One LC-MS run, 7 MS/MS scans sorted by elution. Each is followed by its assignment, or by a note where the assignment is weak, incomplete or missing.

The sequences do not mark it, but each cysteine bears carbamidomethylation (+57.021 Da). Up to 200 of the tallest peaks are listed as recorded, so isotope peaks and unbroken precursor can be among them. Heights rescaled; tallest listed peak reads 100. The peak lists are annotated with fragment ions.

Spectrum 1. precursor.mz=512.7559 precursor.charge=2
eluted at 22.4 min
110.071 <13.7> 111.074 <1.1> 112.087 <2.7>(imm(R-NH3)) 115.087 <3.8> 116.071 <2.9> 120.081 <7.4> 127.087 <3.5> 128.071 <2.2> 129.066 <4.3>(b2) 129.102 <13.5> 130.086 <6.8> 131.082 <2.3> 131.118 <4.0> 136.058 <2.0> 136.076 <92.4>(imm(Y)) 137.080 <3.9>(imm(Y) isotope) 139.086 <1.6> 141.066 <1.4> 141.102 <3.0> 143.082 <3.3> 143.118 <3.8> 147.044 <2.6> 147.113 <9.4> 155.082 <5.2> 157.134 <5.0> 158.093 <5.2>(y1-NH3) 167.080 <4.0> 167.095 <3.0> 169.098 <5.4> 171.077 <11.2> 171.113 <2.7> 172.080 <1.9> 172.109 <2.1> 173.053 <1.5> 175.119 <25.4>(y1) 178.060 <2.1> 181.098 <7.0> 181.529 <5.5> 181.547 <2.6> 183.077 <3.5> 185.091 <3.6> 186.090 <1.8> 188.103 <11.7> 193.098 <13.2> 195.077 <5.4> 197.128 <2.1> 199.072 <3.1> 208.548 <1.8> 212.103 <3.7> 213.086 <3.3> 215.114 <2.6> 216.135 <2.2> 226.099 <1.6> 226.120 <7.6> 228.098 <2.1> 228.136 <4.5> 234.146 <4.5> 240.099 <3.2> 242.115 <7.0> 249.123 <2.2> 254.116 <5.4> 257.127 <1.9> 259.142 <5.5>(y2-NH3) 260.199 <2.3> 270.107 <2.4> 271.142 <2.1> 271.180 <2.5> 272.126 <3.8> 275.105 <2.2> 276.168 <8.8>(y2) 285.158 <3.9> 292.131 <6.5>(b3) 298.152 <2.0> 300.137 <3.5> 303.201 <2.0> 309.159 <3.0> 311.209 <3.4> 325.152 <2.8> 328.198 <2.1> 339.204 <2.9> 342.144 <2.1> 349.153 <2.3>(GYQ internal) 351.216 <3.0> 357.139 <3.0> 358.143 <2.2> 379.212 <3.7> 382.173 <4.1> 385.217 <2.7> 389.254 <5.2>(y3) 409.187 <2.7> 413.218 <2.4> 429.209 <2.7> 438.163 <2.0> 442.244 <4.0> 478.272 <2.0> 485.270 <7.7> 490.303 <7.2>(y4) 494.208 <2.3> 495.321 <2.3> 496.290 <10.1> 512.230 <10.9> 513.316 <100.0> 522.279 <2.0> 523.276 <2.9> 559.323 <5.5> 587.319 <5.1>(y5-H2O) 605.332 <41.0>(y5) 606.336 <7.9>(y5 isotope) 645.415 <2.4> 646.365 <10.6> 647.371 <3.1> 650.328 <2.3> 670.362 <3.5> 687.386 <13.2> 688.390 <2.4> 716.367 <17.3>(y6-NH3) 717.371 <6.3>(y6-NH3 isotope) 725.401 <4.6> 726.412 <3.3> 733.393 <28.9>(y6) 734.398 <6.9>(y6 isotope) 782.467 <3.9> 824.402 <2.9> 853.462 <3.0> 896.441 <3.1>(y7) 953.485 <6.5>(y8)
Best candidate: AGYQS(fo)TLTR
Certainty: fairly high
Other candidates: nothing close
Monoisotopic mass: 1023.4985 Da | Error: -1.2 ppm | Measured neutral mass: 1023.497 Da

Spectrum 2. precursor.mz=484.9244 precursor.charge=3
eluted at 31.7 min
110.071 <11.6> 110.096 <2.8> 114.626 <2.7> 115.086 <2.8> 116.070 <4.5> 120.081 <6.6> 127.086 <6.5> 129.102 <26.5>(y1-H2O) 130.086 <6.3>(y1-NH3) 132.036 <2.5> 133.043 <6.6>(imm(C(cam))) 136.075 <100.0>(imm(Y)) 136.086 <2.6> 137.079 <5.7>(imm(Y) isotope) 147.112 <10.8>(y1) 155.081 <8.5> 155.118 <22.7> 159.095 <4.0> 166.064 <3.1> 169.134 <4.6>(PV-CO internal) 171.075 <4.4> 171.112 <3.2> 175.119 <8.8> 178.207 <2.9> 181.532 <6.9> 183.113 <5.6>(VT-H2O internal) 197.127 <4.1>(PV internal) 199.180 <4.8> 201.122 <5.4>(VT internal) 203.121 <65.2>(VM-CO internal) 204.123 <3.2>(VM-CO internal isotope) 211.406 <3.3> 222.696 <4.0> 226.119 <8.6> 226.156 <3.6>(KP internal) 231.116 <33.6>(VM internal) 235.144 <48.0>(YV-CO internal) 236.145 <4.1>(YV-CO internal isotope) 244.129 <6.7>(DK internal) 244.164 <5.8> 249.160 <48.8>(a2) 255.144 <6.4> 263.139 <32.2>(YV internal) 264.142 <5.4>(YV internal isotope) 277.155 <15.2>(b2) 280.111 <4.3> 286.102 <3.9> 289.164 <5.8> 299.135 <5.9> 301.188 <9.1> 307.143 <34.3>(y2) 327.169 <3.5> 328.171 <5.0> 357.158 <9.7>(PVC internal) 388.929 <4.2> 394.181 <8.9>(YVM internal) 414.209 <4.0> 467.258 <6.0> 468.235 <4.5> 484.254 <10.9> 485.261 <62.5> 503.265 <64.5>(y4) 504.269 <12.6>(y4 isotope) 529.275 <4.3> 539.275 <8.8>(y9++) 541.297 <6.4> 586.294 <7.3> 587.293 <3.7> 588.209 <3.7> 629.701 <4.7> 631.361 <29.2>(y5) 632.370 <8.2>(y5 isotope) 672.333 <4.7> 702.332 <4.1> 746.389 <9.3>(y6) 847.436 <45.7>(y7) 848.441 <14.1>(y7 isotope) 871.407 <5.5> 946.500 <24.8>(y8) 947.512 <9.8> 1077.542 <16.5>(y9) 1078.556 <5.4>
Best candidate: IYVMVTDKPVCK
Certainty: high
Other candidates: nothing close
Monoisotopic mass: 1451.7516 Da | Error: -0.2 ppm | Measured neutral mass: 1451.751 Da

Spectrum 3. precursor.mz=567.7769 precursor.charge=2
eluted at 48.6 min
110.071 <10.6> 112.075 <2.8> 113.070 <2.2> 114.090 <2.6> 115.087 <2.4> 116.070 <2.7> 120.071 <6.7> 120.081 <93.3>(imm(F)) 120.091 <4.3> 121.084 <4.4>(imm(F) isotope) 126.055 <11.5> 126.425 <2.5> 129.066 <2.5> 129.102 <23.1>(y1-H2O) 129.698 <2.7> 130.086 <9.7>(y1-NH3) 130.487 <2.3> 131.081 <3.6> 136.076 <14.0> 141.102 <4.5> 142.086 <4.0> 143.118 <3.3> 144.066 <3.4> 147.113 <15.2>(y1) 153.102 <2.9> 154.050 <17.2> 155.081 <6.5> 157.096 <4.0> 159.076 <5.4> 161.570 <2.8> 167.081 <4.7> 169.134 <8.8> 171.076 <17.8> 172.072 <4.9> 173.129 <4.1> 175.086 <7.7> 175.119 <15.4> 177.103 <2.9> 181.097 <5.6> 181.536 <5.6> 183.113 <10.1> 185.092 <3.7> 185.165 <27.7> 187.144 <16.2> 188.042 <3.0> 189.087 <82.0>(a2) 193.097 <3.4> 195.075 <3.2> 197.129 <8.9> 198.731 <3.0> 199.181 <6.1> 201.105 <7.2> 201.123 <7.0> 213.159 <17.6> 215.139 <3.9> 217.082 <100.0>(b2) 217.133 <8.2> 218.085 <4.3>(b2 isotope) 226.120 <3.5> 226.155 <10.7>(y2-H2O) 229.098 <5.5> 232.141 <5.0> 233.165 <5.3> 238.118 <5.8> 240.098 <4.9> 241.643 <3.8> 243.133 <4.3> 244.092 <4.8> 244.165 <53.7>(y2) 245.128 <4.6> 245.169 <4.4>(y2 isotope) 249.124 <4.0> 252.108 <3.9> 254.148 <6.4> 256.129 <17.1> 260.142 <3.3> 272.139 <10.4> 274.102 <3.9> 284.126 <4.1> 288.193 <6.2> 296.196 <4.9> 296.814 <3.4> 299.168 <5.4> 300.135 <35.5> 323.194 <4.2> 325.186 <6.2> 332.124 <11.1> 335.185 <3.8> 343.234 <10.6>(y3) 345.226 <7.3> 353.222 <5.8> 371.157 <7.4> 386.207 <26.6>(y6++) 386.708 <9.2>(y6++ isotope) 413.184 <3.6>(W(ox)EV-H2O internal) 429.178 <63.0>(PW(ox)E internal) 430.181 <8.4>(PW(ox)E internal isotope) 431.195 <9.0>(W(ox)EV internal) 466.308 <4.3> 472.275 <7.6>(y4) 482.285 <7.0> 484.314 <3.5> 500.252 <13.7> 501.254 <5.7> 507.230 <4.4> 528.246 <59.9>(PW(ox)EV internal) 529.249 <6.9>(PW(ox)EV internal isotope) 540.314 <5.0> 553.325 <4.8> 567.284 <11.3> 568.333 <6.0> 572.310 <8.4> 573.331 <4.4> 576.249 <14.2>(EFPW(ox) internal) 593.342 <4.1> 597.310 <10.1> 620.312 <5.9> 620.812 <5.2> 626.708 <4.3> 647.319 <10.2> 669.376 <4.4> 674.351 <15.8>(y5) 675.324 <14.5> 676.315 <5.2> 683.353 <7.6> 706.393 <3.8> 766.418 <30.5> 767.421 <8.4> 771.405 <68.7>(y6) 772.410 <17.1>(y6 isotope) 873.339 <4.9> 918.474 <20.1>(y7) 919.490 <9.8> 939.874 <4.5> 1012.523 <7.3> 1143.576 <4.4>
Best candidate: SEFPW(ox)EVPK
Certainty: medium
Other candidates: nothing close
Measured neutral mass: 1133.539 Da

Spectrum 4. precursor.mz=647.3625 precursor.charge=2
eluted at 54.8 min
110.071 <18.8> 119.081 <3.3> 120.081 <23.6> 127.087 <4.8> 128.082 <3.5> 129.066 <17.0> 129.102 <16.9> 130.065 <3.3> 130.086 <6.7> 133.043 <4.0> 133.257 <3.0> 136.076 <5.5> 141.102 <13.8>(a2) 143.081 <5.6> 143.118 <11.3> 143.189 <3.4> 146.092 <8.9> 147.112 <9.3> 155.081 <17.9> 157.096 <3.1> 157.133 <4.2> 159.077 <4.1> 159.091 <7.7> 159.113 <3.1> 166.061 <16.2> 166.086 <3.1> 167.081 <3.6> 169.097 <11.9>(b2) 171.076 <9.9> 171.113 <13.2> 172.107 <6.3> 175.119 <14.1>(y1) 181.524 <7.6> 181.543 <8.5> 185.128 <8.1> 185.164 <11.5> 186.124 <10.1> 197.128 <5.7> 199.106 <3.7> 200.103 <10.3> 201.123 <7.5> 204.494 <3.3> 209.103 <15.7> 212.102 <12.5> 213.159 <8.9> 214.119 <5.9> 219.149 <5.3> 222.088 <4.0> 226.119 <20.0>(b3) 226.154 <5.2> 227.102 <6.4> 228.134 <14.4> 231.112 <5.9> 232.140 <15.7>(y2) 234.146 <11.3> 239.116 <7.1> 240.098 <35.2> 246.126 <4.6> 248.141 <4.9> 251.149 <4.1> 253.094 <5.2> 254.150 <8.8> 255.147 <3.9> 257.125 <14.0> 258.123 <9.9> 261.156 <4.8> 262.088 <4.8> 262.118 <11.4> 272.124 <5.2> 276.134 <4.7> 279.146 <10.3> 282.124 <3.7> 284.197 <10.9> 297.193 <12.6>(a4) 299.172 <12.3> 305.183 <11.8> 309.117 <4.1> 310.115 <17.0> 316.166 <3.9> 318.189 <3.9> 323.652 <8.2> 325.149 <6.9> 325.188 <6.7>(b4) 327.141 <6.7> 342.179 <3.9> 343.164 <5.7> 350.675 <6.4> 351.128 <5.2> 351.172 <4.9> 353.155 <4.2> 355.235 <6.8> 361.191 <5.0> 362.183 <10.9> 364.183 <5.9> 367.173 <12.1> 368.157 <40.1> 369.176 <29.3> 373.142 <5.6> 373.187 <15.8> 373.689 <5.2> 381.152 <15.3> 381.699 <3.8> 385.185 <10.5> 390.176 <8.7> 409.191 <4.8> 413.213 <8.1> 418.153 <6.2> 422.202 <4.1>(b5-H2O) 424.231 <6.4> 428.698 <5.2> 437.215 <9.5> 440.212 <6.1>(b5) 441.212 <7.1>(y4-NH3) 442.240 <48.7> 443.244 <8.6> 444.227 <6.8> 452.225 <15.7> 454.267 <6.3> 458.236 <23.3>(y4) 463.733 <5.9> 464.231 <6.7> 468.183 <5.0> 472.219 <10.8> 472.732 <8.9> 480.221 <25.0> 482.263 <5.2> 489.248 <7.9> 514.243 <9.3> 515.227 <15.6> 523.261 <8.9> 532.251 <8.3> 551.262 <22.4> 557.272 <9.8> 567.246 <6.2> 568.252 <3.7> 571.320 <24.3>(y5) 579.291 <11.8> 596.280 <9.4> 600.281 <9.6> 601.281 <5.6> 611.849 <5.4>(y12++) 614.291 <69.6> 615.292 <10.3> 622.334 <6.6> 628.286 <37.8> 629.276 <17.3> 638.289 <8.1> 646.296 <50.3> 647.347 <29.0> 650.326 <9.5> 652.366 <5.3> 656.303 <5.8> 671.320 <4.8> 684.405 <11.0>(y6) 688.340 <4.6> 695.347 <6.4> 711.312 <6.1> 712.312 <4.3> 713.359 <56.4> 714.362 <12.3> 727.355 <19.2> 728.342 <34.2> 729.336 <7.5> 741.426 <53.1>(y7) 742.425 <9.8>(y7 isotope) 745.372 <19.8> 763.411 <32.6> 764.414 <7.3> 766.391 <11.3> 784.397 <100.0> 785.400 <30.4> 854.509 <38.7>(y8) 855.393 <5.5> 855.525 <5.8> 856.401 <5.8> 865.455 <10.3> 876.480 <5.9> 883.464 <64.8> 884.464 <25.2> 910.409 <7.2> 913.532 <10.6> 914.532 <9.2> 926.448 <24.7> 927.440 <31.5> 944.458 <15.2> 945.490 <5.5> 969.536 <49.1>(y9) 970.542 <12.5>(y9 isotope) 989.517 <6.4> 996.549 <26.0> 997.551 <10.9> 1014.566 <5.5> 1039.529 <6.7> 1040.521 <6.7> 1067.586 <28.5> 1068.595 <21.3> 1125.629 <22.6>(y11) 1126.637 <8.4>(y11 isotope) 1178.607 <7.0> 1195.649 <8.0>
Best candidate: APGVDLGILPEGR
Certainty: high
Other candidates: nothing close
Monoisotopic mass: 1292.7089 Da | Error: +1.2 ppm | Measured neutral mass: 1292.710 Da

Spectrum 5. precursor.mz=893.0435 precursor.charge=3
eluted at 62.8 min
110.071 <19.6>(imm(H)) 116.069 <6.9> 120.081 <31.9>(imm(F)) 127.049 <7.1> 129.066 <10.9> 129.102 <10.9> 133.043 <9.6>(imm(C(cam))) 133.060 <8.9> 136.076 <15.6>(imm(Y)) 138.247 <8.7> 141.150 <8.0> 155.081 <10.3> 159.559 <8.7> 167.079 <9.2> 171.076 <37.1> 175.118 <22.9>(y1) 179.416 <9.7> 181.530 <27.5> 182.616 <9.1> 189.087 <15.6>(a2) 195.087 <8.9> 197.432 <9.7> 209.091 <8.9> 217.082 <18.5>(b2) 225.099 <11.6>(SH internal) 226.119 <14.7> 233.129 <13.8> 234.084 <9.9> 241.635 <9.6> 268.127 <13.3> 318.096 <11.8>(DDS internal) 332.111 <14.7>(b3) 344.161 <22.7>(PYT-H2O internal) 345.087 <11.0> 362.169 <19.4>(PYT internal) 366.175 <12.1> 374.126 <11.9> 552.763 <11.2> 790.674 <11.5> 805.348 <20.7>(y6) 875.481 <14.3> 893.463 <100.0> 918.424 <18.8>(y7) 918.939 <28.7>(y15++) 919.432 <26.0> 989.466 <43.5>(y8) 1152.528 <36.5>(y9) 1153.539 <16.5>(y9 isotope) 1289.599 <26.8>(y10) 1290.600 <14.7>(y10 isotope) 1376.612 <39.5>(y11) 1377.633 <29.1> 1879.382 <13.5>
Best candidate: TDDSCFDPYTVSHYAIGEEWER
Certainty: fairly high
Other candidates: nothing close
Monoisotopic mass: 2676.1075 Da | Error: +0.5 ppm | Measured neutral mass: 2676.109 Da

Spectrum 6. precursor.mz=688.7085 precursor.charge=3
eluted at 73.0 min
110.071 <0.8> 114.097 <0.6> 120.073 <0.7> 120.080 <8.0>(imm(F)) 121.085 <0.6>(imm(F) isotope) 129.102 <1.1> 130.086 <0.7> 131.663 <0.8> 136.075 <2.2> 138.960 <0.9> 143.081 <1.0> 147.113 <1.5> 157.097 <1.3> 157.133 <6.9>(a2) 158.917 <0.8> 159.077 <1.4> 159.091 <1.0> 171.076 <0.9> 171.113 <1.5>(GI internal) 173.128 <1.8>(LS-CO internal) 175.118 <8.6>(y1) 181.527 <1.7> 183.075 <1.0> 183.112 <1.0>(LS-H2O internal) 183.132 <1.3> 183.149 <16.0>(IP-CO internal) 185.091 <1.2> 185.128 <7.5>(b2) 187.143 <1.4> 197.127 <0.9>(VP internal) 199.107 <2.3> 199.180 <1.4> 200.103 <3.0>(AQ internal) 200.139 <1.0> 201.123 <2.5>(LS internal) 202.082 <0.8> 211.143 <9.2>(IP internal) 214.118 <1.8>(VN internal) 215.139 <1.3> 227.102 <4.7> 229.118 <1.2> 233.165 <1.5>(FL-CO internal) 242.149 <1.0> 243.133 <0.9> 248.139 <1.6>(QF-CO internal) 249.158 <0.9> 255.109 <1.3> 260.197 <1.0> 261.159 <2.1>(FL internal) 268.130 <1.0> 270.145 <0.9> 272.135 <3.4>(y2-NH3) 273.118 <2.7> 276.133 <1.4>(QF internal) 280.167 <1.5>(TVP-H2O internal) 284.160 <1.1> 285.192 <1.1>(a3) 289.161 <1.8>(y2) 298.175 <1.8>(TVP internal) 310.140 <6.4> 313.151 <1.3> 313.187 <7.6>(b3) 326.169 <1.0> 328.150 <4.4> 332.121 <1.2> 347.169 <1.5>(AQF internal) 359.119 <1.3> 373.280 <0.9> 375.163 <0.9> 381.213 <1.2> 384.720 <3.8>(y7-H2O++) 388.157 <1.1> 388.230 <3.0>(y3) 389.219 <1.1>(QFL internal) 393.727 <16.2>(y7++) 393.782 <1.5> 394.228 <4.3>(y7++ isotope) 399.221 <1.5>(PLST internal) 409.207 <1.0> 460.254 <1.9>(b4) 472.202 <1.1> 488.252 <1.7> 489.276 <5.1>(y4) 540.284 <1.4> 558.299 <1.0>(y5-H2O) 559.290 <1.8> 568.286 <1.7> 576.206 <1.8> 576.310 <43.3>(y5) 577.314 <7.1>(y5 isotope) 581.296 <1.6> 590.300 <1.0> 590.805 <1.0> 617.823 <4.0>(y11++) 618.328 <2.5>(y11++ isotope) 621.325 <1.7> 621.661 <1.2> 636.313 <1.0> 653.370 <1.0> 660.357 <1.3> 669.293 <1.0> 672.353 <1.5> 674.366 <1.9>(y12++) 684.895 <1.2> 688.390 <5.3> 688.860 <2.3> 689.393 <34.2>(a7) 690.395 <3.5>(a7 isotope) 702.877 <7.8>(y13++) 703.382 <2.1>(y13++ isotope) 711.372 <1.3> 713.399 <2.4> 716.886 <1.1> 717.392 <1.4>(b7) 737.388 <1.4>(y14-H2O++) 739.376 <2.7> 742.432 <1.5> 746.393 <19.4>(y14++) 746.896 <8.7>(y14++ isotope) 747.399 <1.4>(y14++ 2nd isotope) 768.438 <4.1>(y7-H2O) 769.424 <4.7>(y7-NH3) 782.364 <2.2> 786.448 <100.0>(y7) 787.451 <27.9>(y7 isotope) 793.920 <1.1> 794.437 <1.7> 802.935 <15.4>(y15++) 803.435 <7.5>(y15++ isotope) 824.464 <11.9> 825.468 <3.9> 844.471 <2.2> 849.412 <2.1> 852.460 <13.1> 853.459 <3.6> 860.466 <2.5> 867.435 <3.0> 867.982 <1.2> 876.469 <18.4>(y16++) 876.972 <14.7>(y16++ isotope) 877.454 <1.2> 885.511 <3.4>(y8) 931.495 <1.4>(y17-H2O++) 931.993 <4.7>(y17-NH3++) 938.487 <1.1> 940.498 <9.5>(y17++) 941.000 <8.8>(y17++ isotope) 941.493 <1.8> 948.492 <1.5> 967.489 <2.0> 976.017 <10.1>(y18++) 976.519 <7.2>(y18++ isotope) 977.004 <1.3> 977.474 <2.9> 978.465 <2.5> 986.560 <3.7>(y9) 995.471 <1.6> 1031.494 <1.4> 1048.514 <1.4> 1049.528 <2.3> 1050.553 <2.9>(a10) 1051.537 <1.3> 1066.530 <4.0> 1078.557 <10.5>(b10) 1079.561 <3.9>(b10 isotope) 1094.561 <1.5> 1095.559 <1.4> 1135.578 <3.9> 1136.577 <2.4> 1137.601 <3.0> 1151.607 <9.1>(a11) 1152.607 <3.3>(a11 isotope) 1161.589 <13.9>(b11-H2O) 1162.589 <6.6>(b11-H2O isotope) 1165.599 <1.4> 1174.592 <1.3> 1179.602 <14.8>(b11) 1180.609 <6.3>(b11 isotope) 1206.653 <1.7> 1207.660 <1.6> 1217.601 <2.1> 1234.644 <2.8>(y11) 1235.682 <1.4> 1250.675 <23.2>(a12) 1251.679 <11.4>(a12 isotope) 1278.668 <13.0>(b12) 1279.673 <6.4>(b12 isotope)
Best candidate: IAQFLSGIPETVPLSTVNR with a sodium ion in place of a proton (+21.982 Da) (unlocalised)
Certainty: fairly high
Other candidates: nothing close
Measured neutral mass: 2063.104 Da

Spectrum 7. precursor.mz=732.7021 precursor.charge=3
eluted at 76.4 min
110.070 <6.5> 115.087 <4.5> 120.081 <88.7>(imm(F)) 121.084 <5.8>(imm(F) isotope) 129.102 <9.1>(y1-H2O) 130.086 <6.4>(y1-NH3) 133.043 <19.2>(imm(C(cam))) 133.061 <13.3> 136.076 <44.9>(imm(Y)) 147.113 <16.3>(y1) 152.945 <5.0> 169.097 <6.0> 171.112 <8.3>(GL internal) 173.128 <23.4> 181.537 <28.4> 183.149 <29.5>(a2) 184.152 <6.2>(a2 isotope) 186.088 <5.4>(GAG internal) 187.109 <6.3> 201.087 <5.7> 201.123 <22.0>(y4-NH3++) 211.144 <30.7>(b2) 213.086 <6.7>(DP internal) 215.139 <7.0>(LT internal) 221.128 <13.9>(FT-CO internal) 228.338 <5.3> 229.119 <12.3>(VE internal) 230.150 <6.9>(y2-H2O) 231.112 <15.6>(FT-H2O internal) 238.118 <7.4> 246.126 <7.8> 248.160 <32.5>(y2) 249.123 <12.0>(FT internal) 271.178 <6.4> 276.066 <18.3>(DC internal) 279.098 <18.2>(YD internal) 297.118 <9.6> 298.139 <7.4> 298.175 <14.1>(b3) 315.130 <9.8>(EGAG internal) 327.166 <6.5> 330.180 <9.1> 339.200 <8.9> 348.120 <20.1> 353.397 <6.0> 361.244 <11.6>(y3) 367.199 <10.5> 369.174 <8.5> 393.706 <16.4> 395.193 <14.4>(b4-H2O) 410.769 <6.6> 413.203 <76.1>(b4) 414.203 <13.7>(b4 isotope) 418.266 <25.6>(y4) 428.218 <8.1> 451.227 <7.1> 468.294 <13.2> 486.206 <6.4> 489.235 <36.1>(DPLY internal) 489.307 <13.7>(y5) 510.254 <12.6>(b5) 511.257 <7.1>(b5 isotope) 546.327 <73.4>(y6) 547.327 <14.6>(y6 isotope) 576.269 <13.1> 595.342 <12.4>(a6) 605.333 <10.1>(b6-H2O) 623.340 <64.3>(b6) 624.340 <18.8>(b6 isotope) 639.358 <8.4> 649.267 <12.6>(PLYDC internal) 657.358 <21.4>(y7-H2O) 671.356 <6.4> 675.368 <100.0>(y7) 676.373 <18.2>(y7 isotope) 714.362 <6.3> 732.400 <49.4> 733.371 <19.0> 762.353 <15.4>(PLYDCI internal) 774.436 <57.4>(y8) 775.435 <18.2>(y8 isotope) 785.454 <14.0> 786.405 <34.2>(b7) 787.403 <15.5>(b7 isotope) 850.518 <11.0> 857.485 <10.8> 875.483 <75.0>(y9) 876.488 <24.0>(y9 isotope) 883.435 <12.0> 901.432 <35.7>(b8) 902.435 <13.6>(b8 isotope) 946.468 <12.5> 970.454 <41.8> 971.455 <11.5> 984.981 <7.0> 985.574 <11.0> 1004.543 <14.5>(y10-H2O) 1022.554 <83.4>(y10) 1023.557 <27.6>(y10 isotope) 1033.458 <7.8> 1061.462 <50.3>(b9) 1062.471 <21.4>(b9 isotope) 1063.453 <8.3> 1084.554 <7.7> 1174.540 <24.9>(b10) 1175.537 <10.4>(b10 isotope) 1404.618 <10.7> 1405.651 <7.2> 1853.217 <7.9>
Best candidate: PLSDPLYDCIFTVEGAGLTK
Certainty: high
Other candidates: nothing close
Monoisotopic mass: 2195.0820 Da | Error: +1.1 ppm | Measured neutral mass: 2195.084 Da

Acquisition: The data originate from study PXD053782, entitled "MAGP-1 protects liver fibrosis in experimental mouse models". The sample comes from Mus musculus. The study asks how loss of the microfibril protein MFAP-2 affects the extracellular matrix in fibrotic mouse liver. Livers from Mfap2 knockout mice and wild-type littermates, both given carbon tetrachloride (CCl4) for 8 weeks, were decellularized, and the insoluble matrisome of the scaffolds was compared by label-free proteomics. Proteolysis: trypsin. Recorded with HCD fragmentation (instrument: LTQ Orbitrap Elite).